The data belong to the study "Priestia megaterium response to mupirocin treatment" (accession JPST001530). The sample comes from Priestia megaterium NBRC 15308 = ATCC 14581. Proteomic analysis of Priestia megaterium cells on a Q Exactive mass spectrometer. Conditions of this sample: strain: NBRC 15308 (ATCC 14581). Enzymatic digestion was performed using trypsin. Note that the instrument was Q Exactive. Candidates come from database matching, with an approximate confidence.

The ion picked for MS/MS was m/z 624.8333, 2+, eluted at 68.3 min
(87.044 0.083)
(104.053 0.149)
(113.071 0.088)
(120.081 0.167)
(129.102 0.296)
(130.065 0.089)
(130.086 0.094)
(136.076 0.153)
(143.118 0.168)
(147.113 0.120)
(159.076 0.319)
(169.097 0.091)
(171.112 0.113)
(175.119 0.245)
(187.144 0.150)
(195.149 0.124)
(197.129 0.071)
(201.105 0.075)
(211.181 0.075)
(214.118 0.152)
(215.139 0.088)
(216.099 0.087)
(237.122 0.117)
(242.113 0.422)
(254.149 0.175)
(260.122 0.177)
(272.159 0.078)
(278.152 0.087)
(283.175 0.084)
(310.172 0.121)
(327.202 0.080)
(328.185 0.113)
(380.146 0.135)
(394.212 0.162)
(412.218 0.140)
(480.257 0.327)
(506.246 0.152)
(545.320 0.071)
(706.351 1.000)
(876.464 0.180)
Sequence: TGTLGIPEFGTR
Certainty: high, 99%
Monoisotopic mass: 1247.6510 Da
Error: +0.8 ppm
Matched intensity: 58%
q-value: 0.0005
Species: Priestia megaterium
Measured neutral mass: 1247.652 Da
Peak annotations: 120.081: immonium F, 143.118: int(LG-CO), 159.076: b2, 171.112: int(LG), 175.119: y1, 187.144: int(TL-CO), 197.129: int(TL-H2O), 215.139: int(TL), 242.113: b3-H2O, 254.149: int(GTL-H2O), 260.122: b3, 272.159: int(GTL), 412.218: b5-H2O, 480.257: y4, 706.351: y6, 876.464: y8